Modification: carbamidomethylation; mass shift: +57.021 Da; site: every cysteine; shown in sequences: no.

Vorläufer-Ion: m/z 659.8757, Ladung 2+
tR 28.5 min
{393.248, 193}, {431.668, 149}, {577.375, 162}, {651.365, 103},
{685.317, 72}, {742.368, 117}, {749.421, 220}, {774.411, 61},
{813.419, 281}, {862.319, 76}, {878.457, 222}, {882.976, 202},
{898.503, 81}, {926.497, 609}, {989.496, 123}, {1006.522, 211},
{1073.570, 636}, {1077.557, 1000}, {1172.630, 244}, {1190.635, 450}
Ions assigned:
  393.25 y(3) +FVK
  577.38 y(5) +AL
  749.42 y(7) +GD
  878.46 y(8) +E
  1006.52 y(9) +Q
  1077.56 y(10) +A
  1190.64 y(11) +L
  742.37 b(7)
  813.42 b(8) +A
  926.50 b(9) +L
  1073.57 b(10) +F
  1172.63 b(11) +V
  989.50 y(9)-NH3
  898.50 a(9)
  651.37 parent-NH3^2+
Putative peptide: KLAQEGDALFVK, 0.99
Modifications: none
Chemical formula: C60H99N15O18
Calculated monoisotopic mass: 1317.7293 Da
Precursor mass error: +5.8 ppm
Intensity explained: 89%
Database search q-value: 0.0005
Measured neutral mass: 1317.737 Da
Order not fixed by the main ion series: G6-D7

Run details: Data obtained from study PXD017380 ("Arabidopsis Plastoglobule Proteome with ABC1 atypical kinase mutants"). The sample comes from Arabidopsis thaliana. Experimental condition: strain: Col-0; time: 2.5 weeks growth; medium: soil, 16 hour photoperiod. The protein sample was treated with trypsin for digestion. Data were collected on Q Exactive.